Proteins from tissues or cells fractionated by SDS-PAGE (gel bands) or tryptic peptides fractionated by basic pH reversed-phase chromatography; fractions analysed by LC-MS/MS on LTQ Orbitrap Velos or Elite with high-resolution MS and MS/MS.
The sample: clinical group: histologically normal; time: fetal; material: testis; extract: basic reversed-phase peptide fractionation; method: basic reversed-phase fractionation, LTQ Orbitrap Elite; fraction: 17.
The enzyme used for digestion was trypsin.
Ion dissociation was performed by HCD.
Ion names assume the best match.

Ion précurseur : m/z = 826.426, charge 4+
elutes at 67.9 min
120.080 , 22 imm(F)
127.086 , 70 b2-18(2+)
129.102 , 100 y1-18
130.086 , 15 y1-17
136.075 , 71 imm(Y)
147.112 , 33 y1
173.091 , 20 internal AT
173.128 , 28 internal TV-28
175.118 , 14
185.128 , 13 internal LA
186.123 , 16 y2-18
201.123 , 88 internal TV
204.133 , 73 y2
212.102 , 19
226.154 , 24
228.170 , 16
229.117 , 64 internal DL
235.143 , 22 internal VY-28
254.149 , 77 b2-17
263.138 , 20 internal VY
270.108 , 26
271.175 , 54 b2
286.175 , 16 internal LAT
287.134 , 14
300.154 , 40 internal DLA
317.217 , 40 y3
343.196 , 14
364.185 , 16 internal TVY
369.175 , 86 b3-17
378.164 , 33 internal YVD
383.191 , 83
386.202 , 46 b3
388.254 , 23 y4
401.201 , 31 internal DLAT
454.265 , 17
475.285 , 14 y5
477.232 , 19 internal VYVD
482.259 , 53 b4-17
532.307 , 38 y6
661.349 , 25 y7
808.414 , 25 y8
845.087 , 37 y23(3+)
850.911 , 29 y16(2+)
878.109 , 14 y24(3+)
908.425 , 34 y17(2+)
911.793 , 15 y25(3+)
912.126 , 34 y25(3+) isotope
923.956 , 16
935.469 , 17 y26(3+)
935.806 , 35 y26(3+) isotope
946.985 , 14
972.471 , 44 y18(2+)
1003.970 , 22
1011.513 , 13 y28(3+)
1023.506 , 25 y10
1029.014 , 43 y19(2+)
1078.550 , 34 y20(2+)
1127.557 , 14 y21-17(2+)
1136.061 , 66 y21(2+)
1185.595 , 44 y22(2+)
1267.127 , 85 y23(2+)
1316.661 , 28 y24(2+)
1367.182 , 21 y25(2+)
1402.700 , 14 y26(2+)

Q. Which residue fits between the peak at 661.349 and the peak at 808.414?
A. The spacing of 147.065 matches phenylalanine (F), whose residue mass is 147.068.

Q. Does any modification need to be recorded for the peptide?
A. Yes, namely carbamylation on the N-terminus.

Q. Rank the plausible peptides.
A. (+43.01)-VKDLATVYVDVLKDSGRDYVSQFEGSALGK, probability 95%

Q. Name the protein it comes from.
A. Apolipoprotein A-I (APOA1, P02647), residues 35 to 64.

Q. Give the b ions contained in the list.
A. b2 and b3.